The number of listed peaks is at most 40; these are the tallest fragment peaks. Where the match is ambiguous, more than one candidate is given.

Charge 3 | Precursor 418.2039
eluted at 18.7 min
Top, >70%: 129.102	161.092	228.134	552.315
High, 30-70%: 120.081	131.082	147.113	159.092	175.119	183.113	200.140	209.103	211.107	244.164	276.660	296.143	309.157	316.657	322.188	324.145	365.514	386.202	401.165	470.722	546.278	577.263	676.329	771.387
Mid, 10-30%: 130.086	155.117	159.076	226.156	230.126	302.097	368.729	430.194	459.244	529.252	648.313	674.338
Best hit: SAHWPQSHFR - high, 99%
PTMs: none; Molecular formula: C57H77N19O14; Share of listed intensity explained: 34%; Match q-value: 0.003; Species: Escherichia coli; Precursor neutral mass: 1251.590 Da
Labelled peaks:
mz,ion
120.081,immonium F
131.082,a2
159.076,b2
159.092,immonium W
175.119,y1
230.126,y3 2+
322.188,y2
365.514,y8 3+
386.202,y6 2+
459.244,y3
470.722,y7-NH3 2+
529.252,y4-NH3
546.278,y4
674.338,y5
771.387,y6

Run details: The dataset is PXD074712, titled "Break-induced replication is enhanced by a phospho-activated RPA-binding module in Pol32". The study's record names Escherichia coli and Saccharomyces cerevisiae. Trx-Pol32 RBM kinase reactions were reduced with TCEP, alkylated with iodoacetamide, desalted, digested with trypsin, cleaned up on C18, with optional TiO2 phosphopeptide enrichment. nanoLC on PepMap Neo C18, Orbitrap Exploris 480 with FAIMS, DDA HCD. The sample: material: recombinant Trx-Pol32 RBM (aa 248-264) fusion protein expressed in E. coli; treatment: in vitro kinase reaction with TAP-tagged Cdc7. Cleaved with trypsin. Recorded with HCD fragmentation (instrument: Orbitrap Exploris 480).